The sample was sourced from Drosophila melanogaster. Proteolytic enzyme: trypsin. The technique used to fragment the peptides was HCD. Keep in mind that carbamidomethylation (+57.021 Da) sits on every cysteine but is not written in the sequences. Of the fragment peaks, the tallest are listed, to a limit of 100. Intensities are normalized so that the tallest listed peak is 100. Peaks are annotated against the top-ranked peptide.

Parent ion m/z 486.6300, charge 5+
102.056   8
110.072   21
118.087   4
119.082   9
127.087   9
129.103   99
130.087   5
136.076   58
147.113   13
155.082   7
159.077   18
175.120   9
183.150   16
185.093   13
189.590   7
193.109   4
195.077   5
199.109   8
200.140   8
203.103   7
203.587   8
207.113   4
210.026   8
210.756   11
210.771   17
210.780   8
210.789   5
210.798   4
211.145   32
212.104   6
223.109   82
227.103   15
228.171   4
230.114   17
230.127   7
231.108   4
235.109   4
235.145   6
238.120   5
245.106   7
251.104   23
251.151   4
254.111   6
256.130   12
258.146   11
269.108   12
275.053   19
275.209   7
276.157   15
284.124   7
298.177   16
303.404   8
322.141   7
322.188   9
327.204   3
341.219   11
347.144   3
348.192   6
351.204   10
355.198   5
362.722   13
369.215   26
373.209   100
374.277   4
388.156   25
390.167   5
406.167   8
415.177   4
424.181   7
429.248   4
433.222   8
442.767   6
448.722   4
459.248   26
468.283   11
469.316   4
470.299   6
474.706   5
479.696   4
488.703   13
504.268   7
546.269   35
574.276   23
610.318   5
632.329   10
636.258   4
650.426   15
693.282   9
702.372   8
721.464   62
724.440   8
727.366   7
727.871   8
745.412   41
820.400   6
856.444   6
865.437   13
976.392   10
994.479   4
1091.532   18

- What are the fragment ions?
  136.076 -> imm Y, 546.269 -> y(8)(2+), 459.248 -> y(3), 388.156 -> b(3)-H2O, 574.276 -> y(4), 110.072 -> imm H, 1091.532 -> y(8), 865.437 -> y(6), 488.703 -> b(9)(2+), 269.108 -> b(2), 976.392 -> b(9), 175.120 -> y(1), 322.188 -> y(2), 693.282 -> b(6), 102.056 -> imm E, 406.167 -> b(3), 702.372 -> y(5), 727.871 -> y(11)(2+) 13C, 433.222 -> y(6)(2+), 203.587 -> b(3)(2+), 245.106 -> b(4)-H2O(2+), 424.181 -> b(8)(2+), 230.127 -> y(3)(2+), 727.366 -> y(11)(2+), 284.124 -> internal-EGP, 212.104 -> internal-GPG, 820.400 -> y(13)(2+), 254.111 -> b(4)(2+), 610.318 -> y(9)(2+), 355.198 -> internal-KPE, 390.167 -> internal-PEY, 636.258 -> b(5), 415.177 -> b(8)-H2O(2+), 994.479 -> y(7), 479.696 -> b(9)-H2O(2+), 347.144 -> b(6)(2+)

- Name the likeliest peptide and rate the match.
  HMHTEGPGEYAKPEYKDHFR [99%]

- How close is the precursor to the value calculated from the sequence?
  The theoretical m/z is 486.6276, which gives an error of +4.8 ppm.